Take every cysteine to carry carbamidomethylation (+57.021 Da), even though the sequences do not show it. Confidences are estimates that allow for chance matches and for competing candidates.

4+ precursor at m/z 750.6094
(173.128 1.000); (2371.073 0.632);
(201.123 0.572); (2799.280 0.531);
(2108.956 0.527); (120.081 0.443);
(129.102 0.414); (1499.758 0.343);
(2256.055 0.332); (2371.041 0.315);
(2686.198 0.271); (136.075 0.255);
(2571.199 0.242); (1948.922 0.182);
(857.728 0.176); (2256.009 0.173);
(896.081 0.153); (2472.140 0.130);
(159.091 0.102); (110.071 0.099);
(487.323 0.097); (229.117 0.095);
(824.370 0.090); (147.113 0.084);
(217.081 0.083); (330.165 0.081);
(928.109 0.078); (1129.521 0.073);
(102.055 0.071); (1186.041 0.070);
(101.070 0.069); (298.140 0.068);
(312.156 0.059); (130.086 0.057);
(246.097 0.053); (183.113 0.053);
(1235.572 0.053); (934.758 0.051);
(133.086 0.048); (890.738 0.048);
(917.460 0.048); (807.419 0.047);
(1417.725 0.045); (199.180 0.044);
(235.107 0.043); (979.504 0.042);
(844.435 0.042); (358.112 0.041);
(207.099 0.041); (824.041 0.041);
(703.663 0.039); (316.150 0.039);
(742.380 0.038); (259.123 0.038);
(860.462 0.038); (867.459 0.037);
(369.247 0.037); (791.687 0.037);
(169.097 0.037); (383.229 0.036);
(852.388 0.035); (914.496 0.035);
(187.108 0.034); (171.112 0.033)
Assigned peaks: [(147.113, "y(1)"), (487.323, "y(5)"), (1417.725, "y(12)"), (917.460, "y(15)(2+)"), (1948.922, "y(16)"), (2108.956, "y(17)"), (703.663, "y(17)(3+)"), (2256.055, "y(18)"), (2371.073, "y(19)"), (1186.041, "y(19)(2+)"), (1235.572, "y(20)(2+)"), (824.041, "y(20)(3+)"), (2571.199, "y(21)"), (857.728, "y(21)(3+)"), (2686.198, "y(22)"), (896.081, "y(22)(3+)"), (2799.280, "y(23)"), (201.123, "b(2)"), (129.102, "y(1)-H2O"), (130.086, "y(1)-NH3"), (183.113, "b(2)-H2O"), (173.128, "a(2)"), (171.112, "internal GL"), (217.081, "internal DT"), (229.117, "internal LD"), (298.140, "internal DTV-H2O"), (312.156, "internal LDT-H2O"), (316.150, "internal DTV"), (330.165, "internal LDT"), (102.055, "imm. E"), (120.081, "imm. F"), (159.091, "imm. W"), (824.370, "y(20)(3+) M+1")]
Potential peptides:
1. SLLDTVDFCDTWERLEECKDAGLVK [confident]
Calculated monoisotopic mass: 2998.4052 Da | Precursor error: +1.1 ppm | Explained intensity: 74% | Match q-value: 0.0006 | Taxon: Mus musculus | Neutral mass: 2998.408 Da | Stretches of unproven order: S1-L2, T11-E13, R14-D20, A21-V24

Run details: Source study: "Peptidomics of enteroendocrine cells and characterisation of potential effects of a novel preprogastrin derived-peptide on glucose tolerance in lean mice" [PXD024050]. The sample under study is from Mus musculus. The digestion used trypsin. Instrument: Q Exactive.